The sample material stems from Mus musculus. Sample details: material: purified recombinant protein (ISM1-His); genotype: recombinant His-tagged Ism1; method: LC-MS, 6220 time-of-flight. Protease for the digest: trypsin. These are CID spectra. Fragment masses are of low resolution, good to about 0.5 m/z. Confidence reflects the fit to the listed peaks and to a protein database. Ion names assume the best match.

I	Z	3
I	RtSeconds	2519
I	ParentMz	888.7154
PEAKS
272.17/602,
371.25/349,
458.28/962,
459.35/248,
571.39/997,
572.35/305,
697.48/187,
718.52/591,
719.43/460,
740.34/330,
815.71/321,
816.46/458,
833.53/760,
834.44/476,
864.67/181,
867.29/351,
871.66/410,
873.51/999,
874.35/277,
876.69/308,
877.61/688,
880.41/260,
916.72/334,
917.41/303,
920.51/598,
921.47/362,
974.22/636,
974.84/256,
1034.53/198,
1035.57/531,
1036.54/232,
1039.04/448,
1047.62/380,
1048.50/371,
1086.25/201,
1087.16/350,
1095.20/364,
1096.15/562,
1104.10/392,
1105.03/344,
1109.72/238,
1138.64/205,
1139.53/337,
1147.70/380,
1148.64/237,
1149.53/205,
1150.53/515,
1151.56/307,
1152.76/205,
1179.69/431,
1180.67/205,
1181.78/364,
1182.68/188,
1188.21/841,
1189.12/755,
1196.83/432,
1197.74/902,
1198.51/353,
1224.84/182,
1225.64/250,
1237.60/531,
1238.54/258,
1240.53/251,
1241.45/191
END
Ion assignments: y_2 +PR 272.17; y_3 +V 371.25; y_4 +S 458.28; y_5 +L 571.39; y_6 +F 718.52; y_7 +N(+0.98) 833.53; y_8 +S 920.51; y_9 +D 1035.57; y_10 +D 1150.53; y_11 +S 1237.60; y_21^2+ 1181.78; y_22^2+ +S 1224.84; b_15^2+ 815.71; b_19^2+ 1047.62; b_20^2+ +L 1104.10; b_21^2+ +S 1147.70; b_21-H2O^2+ 1138.64; y_16^2+ or b_17^2+ 916.72; y_17^2+ or b_18^2+ 974.22; y_4 isotope 459.35; y_5 isotope 572.35; y_7 isotope 834.44; y_8 isotope 921.47; y_9 isotope 1036.54; y_10 isotope 1151.56; y_11 isotope 1238.54
Sequence: TNSGDQDDKYDSTSDDSN(+0.98)FLSVPR
ID confidence: 70%
Other candidates: TN(+0.98)SGDQDDKYDSTSDDSNFLSVPR [10%]
The doubt is over which residue is modified.
Precursor neutral mass: 2663.124 Da